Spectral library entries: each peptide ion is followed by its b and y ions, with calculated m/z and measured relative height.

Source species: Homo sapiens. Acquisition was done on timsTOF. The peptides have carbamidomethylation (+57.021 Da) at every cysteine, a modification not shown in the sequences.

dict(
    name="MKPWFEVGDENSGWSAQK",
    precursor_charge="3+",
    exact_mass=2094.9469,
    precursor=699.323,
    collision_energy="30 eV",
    masses=np.array([260.143,275.171,346.208,382.190,410.197,433.241,459.731,543.275,545.755,561.247,589.757,610.276,619.320,639.291,667.298,676.341,690.343,710.814,739.324,763.373,819.386,832.364,877.416,911.399,918.454,918.913,975.428,975.476,1006.459,1090.503,1121.486,1178.507,1219.545,1277.576,1333.588,1420.620,1477.642]),
    heights=np.array([697,590,623,530,758,563,684,449,999,402,711,322,543,603,463,476,456,510,852,811,382,496,597,550,476,530,516,282,845,563,261,718,335,154,329,288,215]),
    ion=["b2","y2","y3","y7++","b6++","y4","b7++","b4","b9++","y10++","y11++","b10++","y5","y12++","b11++","y6","b5","b12++","b13++","y7","b6","b14++","y8","b16++","b7","y16++","b17++","b8","y9","b9","y10","y11","b10","y12","b11","b12","b13"]
)

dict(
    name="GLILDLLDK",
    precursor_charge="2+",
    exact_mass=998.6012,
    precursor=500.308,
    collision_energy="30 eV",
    masses=np.array([262.140,375.224,488.308,512.308,603.335,625.392,716.419,829.503]),
    heights=np.array([198,122,133,103,859,239,999,329]),
    ion=["y2","y3","y4","b5","y5","b6","y6","y7"]
)

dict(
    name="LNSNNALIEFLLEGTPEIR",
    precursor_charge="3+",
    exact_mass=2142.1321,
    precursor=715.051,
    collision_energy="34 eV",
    masses=np.array([401.209,429.209,514.293,514.298,614.289,615.346,672.367,727.373,801.410,840.457,914.494,969.500,1116.568,1174.647]),
    heights=np.array([902,407,884,327,504,999,654,477,601,699,345,389,389,460]),
    ion=["y7++","b4","y9++","y4","b6","y5","y6","b7","y7","b8","y8","b9","b10","y10"]
)

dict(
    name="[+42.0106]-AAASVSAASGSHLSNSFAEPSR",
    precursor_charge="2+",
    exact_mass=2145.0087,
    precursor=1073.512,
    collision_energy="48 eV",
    masses=np.array([343.161,359.204,559.283,600.299,706.352,793.384,902.421,1546.724]),
    heights=np.array([999,423,369,333,630,639,261,648]),
    ion=["b4","y3","y5","b7","y6","y7","b11","y15"]
)

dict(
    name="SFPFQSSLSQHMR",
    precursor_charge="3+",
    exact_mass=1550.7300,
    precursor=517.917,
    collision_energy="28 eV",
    masses=np.array([443.218,473.232,659.322,771.393,945.457]),
    heights=np.array([223,999,465,298,416]),
    ion=["y3","y8++","y11++","y6","y8"]
)

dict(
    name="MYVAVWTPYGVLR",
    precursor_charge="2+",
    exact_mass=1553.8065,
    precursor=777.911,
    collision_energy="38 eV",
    masses=np.array([295.111,387.271,394.180,444.293,465.217,564.285,607.356,704.409,750.364,805.457,851.412,991.536,1090.604,1161.641]),
    heights=np.array([354,505,735,132,999,264,132,909,102,641,211,724,279,275]),
    ion=["b2","y3","b3","y4","b4","b5","y5","y6","b6","y7","b7","y8","y9","y10"]
)

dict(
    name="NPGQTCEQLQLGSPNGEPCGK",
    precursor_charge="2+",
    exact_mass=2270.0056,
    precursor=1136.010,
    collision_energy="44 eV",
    masses=np.array([461.218,858.377,915.362,1002.431,1028.447,1115.515,1269.589]),
    heights=np.array([672,934,364,971,243,430,999]),
    ion=["y4","y8","b8","y10","b9","y11","b11"]
)

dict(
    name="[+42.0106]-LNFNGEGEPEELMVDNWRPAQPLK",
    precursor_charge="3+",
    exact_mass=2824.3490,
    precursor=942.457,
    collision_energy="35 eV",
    masses=np.array([270.145,405.253,417.213,531.256,588.278,612.828,653.398,662.362,717.320,727.882,784.424,809.499,848.946,903.384,913.467,961.993,1026.515,1055.025,1119.547,1148.057,1205.079,1258.522,1278.613,1601.715]),
    heights=np.array([729,348,352,396,343,536,290,536,468,236,362,309,372,618,444,999,579,517,381,372,666,782,420,232]),
    ion=["b2","y7++","b3","b4","b5","y10++","y6","y11++","b6","y12++","y13++","y7","y14++","b8","y15++","y16++","y17++","y18++","y19++","y20++","y21++","b11","y22++","b14"]
)

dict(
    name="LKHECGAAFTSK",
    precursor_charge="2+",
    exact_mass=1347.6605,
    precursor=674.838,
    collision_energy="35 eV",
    masses=np.array([234.145,242.186,335.193,379.245,482.261,508.288,553.298,624.335,668.318,681.357,796.377,841.387,867.414,970.430,1014.483,1107.489,1115.530,1202.562]),
    heights=np.array([555,378,339,177,249,999,359,483,401,354,440,320,469,535,392,483,110,268]),
    ion=["y2","b2","y3","b3","y4","b4","y5","y6","b5","y7","b7","y8","b8","y9","b9","y10","b10","b11"]
)